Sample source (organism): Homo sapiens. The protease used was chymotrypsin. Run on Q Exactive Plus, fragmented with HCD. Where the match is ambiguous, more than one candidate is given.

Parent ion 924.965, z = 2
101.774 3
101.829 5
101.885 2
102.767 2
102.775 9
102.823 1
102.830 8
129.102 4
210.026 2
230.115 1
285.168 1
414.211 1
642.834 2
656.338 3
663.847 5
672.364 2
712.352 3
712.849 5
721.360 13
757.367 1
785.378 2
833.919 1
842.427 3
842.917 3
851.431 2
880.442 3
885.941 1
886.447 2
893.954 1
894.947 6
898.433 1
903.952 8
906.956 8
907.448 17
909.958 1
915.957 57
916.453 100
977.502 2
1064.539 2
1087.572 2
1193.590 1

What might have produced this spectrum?
QRELEEARASRDEIF
Assignment confidence: 0.99
Could also be: none

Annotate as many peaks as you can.
916.45: precursor-NH3++, 915.96: precursor-H2O++, 721.36: b12++, 712.85: b12-NH3++, 663.85: b11++, 712.35: b12-H2O++, 842.43: b14++, 656.34: b5, 785.38: b6, 1064.54: y9, 285.17: b2, 833.92: b14-NH3++, 1193.59: y10, 414.21: b3